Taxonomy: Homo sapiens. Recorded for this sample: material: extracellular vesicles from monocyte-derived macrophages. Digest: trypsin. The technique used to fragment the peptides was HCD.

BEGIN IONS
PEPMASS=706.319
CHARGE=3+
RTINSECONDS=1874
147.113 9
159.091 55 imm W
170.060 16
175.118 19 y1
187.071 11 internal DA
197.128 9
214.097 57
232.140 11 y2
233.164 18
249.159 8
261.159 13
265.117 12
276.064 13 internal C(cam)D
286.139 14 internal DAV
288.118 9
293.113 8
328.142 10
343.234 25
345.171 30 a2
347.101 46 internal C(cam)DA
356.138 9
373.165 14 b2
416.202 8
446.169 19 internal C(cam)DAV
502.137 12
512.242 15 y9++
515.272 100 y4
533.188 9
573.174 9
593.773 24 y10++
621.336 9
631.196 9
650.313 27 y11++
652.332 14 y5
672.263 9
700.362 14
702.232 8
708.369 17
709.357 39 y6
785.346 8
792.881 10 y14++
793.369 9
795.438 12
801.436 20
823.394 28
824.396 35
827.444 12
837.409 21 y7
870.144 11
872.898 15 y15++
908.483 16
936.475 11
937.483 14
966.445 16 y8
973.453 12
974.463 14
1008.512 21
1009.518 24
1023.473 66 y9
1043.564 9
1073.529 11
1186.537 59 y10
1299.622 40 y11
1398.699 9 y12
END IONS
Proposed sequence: WWC(cam)DAVLYGEQGHPWGR
Estimated confidence: very high
Cleavages seen: 13 of 16
Protein match: Integrin alpha-X (ITGAX, P20702)
Location: 504-520
Precursor neutral mass: 2115.935 Da
Order taken from the database: D4-A5, P14-W15